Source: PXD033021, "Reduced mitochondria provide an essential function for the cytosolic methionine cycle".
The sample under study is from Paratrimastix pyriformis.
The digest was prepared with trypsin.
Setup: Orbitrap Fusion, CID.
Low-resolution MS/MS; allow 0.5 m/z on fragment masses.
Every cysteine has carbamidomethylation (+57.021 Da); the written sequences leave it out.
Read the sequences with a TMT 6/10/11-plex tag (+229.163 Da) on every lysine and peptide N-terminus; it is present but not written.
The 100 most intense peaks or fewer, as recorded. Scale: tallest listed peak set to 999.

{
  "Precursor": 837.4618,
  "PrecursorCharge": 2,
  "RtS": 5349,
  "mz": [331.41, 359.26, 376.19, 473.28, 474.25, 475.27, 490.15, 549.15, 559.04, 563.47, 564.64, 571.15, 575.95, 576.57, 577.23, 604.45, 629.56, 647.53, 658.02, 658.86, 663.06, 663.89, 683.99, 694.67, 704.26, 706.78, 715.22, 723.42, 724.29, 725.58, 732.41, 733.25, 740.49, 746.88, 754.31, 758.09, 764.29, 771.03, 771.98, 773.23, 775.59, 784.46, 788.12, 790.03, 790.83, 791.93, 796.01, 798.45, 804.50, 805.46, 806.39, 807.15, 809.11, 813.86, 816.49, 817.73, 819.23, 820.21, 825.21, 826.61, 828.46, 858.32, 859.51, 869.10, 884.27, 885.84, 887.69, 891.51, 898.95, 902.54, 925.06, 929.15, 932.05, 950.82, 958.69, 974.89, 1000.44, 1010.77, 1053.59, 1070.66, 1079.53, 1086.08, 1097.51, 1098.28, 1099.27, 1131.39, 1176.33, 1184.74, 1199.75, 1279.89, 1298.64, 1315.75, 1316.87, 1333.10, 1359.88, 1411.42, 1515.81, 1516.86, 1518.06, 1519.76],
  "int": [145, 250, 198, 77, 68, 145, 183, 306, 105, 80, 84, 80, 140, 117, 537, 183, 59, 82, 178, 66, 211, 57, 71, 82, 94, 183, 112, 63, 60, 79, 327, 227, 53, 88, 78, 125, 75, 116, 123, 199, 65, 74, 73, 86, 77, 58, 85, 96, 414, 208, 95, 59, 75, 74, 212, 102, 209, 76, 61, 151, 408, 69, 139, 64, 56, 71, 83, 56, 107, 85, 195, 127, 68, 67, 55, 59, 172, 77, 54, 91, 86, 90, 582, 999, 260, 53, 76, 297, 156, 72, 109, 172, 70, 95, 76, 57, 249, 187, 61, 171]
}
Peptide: EMSPPLGEEVK
Probability: 0.99
Mods: only the fixed ones
Error: -1.3 ppm
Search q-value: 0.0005
Labelled peaks:
ion	m/z
b1	359.26
y1	376.19
y2	475.27
b2	490.15
a3	549.15
b3	577.23
y3	604.45
p-H2O++	828.46
b6	884.27
y7	1000.44
b8	1070.66
y8-H2O	1079.53
y8	1097.51
y9	1184.74
b10	1298.64
y10	1315.75
y10 M+1	1316.87